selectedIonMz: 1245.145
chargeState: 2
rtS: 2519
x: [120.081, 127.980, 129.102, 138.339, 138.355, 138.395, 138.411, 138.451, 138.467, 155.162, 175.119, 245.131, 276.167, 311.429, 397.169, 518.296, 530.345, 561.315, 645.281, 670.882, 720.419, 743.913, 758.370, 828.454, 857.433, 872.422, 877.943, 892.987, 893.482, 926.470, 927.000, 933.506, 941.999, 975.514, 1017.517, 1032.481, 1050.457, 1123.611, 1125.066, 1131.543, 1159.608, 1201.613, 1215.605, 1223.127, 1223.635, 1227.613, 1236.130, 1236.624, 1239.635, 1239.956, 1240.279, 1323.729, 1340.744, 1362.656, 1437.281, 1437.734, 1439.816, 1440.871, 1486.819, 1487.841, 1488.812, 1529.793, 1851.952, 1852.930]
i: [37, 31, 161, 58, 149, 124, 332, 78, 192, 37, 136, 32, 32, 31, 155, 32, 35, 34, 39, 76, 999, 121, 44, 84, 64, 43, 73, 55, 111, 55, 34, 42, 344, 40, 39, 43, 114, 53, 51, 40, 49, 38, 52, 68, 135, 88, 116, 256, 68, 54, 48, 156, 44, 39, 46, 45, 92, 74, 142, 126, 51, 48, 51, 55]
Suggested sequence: MLSMLEETDVPGLGTQLRELTR - fairly confident, 90%
PTMs: none
Elemental formula: C105H181N29O36S2
Share of listed intensity explained: 38%
Protein's organism: Akkermansia muciniphila
Order not fixed by the main ion series: M1-L2, S3-E6, T8-D9, P11-R18, E19-L20
Labelled peaks: 175.12 (y1), 245.13 (b2), 276.17 (y2), 518.30 (y4), 670.88 (y12(2+)), 720.42 (y13(2+)), 828.45 (y15(2+)), 892.99 (y16(2+)), 893.48 (y16(2+) isotope), 1050.46 (b9), 1236.13 (precursor-18(2+)), 1236.62 (precursor-17(2+)), 1323.73 (y12-17), 1340.74 (y12), 1439.82 (y13)

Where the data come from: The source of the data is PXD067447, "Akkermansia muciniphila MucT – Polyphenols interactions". The sample is from Akkermansia muciniphila ATCC BAA-835. Sample conditions: strain: MucT (ATCC BAA-835); material: cells; medium: basal medium; treatment: vehicle control; time: 12 h. For digestion, trypsin was used. Which instrument and fragmentation? Orbitrap Exploris 480 and HCD.